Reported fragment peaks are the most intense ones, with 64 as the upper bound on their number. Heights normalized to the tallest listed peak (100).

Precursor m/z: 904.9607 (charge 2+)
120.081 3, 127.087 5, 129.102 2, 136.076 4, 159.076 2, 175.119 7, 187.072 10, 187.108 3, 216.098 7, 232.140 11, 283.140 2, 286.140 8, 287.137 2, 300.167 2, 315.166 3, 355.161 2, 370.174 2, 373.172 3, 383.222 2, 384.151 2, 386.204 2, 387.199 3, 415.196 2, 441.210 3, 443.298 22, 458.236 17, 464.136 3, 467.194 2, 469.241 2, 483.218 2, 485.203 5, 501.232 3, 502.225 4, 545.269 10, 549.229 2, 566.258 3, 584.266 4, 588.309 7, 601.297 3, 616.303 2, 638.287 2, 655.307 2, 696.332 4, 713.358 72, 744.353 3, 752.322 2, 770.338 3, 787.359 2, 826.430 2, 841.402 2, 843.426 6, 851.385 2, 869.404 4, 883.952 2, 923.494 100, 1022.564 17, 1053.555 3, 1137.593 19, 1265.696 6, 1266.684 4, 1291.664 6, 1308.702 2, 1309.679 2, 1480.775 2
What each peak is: y1 (175.119); y2 (232.140); y4 (458.236); y5 (545.269); y6 (616.303); y7 (713.358); y9 (923.494); y10 (1022.564); y11 (1137.593); y12 (1308.702); b2 (187.072); b3 (286.140); b4 (373.172); b5 (501.232); b7 (787.359); y4-NH3 (441.210); y7-NH3 (696.332); y12-NH3 (1291.664); b4-H2O (355.161); b5-H2O (483.218); b6-NH3 (655.307); b7-NH3 (770.338); b8-NH3 (869.404); b11-H2O²⁺ (588.309); a2 (159.076); VS internal (187.108); SQ internal (216.098); K[Carbamyl]D internal (287.137); QK[Carbamyl] internal (300.167); VSQ internal (315.166); K[Carbamyl]DV internal (386.204); SQK[Carbamyl] internal (387.199); QK[Carbamyl]D internal (415.196); SQK[Carbamyl]D internal (502.225)
Proposed peptide: GEVSQK[Carbamyl]DVPIPASPEGR
Confidence: good, 90%
Competing matches: none
PTMs: carbamylation on K6
Theoretical neutral mass: 1807.9064 Da
Explained intensity: 77%
Backbone bonds with an ion: 13 of 16
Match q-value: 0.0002
Source protein: Zn-dependent peptidase (GCM10007049_28900, A0A918UUJ1)
Residues: 226-242
Organism: Echinicola pacifica
Measured neutral mass: 1807.907 Da

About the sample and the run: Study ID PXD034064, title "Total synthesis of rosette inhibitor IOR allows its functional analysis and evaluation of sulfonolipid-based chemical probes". The proteins were cleaved with trypsin.